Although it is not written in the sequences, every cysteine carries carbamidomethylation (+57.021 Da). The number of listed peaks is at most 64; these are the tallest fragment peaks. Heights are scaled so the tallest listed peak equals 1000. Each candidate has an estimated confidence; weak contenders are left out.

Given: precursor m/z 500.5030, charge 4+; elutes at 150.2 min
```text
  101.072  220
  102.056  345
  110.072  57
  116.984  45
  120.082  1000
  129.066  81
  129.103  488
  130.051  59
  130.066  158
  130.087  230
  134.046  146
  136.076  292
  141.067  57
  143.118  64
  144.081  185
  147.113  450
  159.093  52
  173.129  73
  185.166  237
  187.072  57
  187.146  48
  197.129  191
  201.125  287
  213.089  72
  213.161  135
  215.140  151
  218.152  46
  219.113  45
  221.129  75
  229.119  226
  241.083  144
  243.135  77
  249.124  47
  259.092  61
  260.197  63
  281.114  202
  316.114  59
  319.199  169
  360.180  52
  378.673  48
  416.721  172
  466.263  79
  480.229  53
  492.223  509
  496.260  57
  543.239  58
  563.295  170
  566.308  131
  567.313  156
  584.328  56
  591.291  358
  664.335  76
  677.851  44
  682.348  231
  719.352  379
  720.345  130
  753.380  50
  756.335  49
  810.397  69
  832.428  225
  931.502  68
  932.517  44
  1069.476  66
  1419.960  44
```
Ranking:
1. RDYGVQLVEEGADTFTAK - 0.99
Elemental formula: C87H135N23O31
Intensity explained: 74%
Cleavages seen: 13 of 17
Species: Homo sapiens
Measured neutral mass: 1997.983 Da
Residues the ladder does not order: R1-G4
Ions assigned:
```text
  101.072  220 = Q immonium
  102.056  345 = E immonium
  110.072  57 = ?
  116.984  45 = ?
  120.082  1000 = F immonium
  129.066  81 = GA internal
  129.103  488 = y1-H2O
  130.051  59 = ?
  130.066  158 = ?
  130.087  230 = y1-NH3
  134.046  146 = ?
  136.076  292 = Y immonium
  141.067  57 = ?
  143.118  64 = ?
  144.081  185 = ?
  147.113  450 = y1
  159.093  52 = ?
  173.129  73 = ?
  185.166  237 = LV-CO internal
  187.072  57 = EG internal
  187.146  48 = ?
  197.129  191 = ?
  201.125  287 = y2-NH3
  213.089  72 = ?
  213.161  135 = LV internal
  215.140  151 = ?
  218.152  46 = y2
  219.113  45 = ?
  221.129  75 = TF-CO internal
  229.119  226 = VE internal
  241.083  144 = EE-H2O internal
  243.135  77 = ?
  249.124  47 = TF internal
  259.092  61 = EE internal
  260.197  63 = ?
  281.114  202 = ?
  316.114  59 = EEG internal
  319.199  169 = y3
  360.180  52 = b6(2+)
  378.673  48 = ?
  416.721  172 = b7(2+)
  466.263  79 = y4
  480.229  53 = ?
  492.223  509 = b4
  496.260  57 = ?
  543.239  58 = ?
  563.295  170 = a5
  566.308  131 = ?
  567.313  156 = y5
  584.328  56 = ?
  591.291  358 = b5
  664.335  76 = y6-H2O
  677.851  44 = ?
  682.348  231 = y6
  719.352  379 = b6
  720.345  130 = ?
  753.380  50 = y7
  756.335  49 = ?
  810.397  69 = y8
  832.428  225 = b7
  931.502  68 = b8
  932.517  44 = ?
  1069.476  66 = ?
  1419.960  44 = ?
```

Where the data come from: The sample derives from Homo sapiens. Sample conditions: material: colorectal tissue, microdissected cells (FFPE); clinical group: adenoma. Proteins were subjected to digestion with trypsin. Note that fragmentation was by HCD.